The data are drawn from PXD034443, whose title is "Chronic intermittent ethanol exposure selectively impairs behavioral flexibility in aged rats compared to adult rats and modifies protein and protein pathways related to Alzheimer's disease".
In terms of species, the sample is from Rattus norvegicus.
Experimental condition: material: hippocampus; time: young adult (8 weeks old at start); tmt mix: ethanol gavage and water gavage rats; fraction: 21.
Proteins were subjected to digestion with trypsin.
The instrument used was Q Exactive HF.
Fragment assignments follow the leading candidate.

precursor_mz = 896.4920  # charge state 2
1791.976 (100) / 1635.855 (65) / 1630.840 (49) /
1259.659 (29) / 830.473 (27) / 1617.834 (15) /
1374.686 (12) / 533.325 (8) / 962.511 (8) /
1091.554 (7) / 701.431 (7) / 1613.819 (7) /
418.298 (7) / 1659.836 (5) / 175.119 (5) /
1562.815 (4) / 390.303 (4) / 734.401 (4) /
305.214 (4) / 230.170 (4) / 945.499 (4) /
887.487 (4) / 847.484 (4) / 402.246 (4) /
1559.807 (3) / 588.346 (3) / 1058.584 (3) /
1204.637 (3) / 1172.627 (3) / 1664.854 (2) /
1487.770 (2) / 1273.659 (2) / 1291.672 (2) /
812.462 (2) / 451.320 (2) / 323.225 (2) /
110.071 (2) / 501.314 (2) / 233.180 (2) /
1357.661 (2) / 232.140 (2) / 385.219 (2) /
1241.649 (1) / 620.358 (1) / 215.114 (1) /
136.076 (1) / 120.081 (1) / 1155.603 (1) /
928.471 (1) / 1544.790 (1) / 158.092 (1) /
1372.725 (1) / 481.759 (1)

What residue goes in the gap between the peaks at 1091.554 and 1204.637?
Observed difference: 113.083. Matching residue: leucine or isoleucine (L/I). Residue mass: 113.084.

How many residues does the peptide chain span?
Length: 14 residues.

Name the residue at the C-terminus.
Residue: arginine (R).

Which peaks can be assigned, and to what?
- y1, 175.119
- y2, 232.140
- y4, 402.246
- y5, 501.314
- y6, 588.346
- y7, 701.431
- y8, 830.473
- y9, 945.499
- y10, 1058.584
- y11, 1172.627
- y12, 1259.659
- y13, 1374.686
- b1, 418.298
- b2, 533.325
- b3, 620.358
- b4, 734.401
- b5, 847.484
- b6, 962.511
- b7, 1091.554
- b8, 1204.637
- b9, 1291.672
- y1-NH3, 158.092
- y2-NH3, 215.114
- y4-NH3, 385.219
- y8-H2O, 812.462
- y9-NH3, 928.471
- y11-NH3, 1155.603
- y12-H2O, 1241.649
- y13-NH3, 1357.661
- b9-H2O, 1273.659
- b10-H2O, 1372.725
- a1, 390.303
- prec-H2O 2+, 887.487
- prec, 1791.976
- cleaved tag, 305.214

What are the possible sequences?
(+304.21)-IDSNLDELSVGLGR (confidence 0.99)